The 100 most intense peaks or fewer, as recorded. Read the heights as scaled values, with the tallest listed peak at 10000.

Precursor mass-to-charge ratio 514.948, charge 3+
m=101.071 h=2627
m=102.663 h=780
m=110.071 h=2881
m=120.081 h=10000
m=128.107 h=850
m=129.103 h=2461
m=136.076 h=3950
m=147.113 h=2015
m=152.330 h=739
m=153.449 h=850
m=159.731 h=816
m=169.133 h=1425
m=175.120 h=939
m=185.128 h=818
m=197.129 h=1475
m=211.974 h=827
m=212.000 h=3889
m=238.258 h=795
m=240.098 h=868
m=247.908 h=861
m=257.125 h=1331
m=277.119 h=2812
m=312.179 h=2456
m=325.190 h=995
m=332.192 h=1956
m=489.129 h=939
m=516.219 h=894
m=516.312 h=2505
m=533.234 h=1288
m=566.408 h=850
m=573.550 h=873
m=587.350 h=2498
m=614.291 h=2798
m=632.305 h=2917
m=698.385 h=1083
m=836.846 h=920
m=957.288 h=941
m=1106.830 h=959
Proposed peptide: QQFEVPVQAAIGQK, probability 90%
Modified residues: none
Monoisotopic mass: 1541.8202 Da
Share of listed intensity explained: 57%
Bonds covered: 6 of 13
From protein: Elongation factor 4 (lepA, P37949)
Species: Bacillus subtilis
Stretches of unproven order: F3-E4, P6-Q8, A9-I11, G12-Q13
Peak labels: 101.071 a1, 120.081 immonium F, 129.103 y1-H2O, 147.113 y1, 169.133 internal-VP-CO, 185.128 internal-AI, 197.129 internal-VP, 240.098 b2-NH3, 257.125 b2, 277.119 internal-FE, 325.190 internal-PVQ, 332.192 y3, 533.234 b4, 587.350 y6, 614.291 b5-H2O, 632.305 b5, 698.385 y7-NH3

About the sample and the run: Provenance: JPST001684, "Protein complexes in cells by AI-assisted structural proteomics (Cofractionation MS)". The specimen is from Bacillus subtilis subsp. subtilis str. 168. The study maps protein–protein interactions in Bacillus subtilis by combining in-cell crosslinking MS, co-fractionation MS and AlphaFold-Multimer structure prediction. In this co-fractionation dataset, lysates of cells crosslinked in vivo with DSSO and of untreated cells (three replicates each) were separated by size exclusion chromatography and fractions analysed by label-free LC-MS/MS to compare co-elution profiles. Experimental condition: strain: 168. The sample was digested using trypsin. The mass spectrometer used for acquisition was Q Exactive.